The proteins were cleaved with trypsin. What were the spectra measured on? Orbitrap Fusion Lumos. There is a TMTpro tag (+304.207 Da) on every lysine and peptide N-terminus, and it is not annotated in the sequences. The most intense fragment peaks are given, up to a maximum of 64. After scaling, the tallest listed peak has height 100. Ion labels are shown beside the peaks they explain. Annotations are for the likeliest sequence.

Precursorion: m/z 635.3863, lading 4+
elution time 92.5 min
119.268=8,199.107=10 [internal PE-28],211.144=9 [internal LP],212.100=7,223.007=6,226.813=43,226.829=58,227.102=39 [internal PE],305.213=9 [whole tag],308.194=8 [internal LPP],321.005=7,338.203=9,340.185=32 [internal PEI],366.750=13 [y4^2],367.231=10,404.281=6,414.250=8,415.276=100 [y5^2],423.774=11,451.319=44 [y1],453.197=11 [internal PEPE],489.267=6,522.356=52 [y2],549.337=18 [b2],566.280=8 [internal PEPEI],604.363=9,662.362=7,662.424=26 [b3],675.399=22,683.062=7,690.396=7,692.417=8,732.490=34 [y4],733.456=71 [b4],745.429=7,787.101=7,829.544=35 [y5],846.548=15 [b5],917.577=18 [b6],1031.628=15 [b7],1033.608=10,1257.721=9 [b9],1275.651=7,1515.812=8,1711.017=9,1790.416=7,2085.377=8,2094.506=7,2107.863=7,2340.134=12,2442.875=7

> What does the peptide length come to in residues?
It contains 18 residues.

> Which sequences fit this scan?
MILALANPEPEILPPLAK
Certainty: confident, 99%
Competing matches: none found

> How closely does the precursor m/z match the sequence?
m/z calculated: 635.3861. Resulting error: +0.4 ppm.

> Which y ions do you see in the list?
y1, y2, y4 and y5.